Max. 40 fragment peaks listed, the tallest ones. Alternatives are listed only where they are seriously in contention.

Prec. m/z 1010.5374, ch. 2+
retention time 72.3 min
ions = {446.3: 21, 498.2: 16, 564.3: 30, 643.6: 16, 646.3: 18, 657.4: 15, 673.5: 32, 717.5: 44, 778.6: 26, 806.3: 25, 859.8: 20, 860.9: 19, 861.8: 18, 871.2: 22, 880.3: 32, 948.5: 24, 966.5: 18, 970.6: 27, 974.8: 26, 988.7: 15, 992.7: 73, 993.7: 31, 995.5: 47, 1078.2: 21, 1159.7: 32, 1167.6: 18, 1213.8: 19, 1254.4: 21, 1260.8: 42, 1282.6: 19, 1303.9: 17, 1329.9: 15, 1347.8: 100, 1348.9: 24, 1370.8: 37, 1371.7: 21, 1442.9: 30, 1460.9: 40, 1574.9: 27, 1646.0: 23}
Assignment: NFIANLSTNTNIASLDAIK (0.99)
Modifications: none | Molecular formula: C88H146N24O30 | Monoisotopic mass: 2019.0637 Da | Error: -1.7 ppm | Explained intensity: 42% | Bond coverage: 8 of 18 | Protein: Uncharacterized protein (SAMN02745229_03103, A0A1M6B9E2) | Position in protein: 130-148 | Observed mass: 2019.060 Da | Residues the ladder does not order: N1-F2, A4-N5, N9-I12, S14-K19
Ions assigned: 646.3 [y6], 717.5 [y7], 1159.7 [y11], 1260.8 [y12], 1347.8 [y13], 1460.9 [y14], 1646.0 [y16], 880.3 [y17^2+], 673.5 [b6], 1303.9 [b12], 871.2 [y17-H2O^2+], 446.3 [b4 or y4], 1574.9 [y15 or b15], 1348.9 [y13 isotope]

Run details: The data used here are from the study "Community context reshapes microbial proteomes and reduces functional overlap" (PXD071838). Digestion protease: trypsin. How were the ions fragmented? By CID. Fragment masses are of low resolution, good to about 0.5 m/z.